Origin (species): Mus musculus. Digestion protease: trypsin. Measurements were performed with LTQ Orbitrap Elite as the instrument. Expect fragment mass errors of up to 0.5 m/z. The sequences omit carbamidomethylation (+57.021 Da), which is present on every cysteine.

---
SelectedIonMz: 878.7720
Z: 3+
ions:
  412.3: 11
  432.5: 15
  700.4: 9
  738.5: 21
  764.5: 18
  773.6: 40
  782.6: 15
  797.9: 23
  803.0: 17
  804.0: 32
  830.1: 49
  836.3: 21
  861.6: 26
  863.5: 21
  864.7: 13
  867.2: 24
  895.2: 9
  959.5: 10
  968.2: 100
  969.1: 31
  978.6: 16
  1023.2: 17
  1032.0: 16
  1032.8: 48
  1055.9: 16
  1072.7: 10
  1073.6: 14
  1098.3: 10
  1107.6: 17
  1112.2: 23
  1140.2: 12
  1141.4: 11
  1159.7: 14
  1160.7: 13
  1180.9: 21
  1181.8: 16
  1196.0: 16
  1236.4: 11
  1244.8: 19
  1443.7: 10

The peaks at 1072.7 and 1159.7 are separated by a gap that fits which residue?
The step is 87.0; serine (S) has residue mass 87.0 and matches it.

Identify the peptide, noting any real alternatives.
LLESEKGDTVSPAAEEDSGGHIHKK, probability 0.99

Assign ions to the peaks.
| m/z | ion |
|---|---|
| 968.2 | y19++ |
| 830.1 | b24+++ |
| 1112.2 | b22++ |
| 863.5 | y8+ |
| 1180.9 | b23++ |
| 738.5 | y14++ |
| 1244.8 | b24++ |
| 764.5 | b15++ |
| 1107.6 | y10+ |
| 1023.2 | y20-H2O++ |
| 978.6 | y9+ |
| 1055.9 | b21++ |
| 1032.0 | y20++ |
| 432.5 | y8++ |
| 1159.7 | b11+ |
| 1160.7 | b11+ M+1 |
| 1140.2 | y22++ |
| 412.3 | y3+ |
| 1072.7 | b10+ |
| 700.4 | b6+ |

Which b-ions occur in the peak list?
b6, b10, b11, b15, b21, b22, b23 and b24.

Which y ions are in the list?
y3, y8, y9, y10, y14, y19, y20 and y22.